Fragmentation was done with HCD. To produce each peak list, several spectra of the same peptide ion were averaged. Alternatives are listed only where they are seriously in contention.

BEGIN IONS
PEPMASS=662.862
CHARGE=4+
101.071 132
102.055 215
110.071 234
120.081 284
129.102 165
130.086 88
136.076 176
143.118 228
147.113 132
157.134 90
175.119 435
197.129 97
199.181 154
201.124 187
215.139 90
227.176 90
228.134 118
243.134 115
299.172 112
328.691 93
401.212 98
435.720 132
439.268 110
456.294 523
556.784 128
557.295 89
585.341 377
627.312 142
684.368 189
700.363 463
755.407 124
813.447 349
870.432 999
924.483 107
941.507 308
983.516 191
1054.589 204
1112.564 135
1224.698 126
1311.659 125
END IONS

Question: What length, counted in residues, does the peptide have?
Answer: Number of residues: 25.

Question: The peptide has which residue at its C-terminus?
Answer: R, arginine.

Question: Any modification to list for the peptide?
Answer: No, nothing to report.

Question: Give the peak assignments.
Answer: y1 (175.119) | y4 (456.294) | y5 (585.341) | y6 (700.363) | y7 (813.447) | y8 (941.507) | y9 (1054.589) | y11 (1224.698) | b6 (684.368) | b7 (755.407) | b8 (870.432) | b8++ (435.720) | b9 (983.516) | b10 (1112.564) | b10++ (556.784) | b13 (1311.659) | y4-NH3 (439.268) | y8-NH3 (924.483) | a2 (157.134) | internal II-CO (199.181) | internal LE-CO (215.139) | internal II (227.176) | internal GIG (228.134) | internal LE (243.134) | internal AGIG (299.172) | imm(Q) (101.071) | imm(E) (102.055) | b10++ M+1 (557.295)

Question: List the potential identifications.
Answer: ALRDEVADLEAAGIGIIQIDEPALR - very high, 99%

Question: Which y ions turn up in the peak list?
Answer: y1, y4, y5, y6, y7, y8, y9 and y11.

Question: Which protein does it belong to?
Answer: 5-methyltetrahydropteroyltriglutamate--homocysteine methyltransferase (metE, P25665), residues 580 to 604.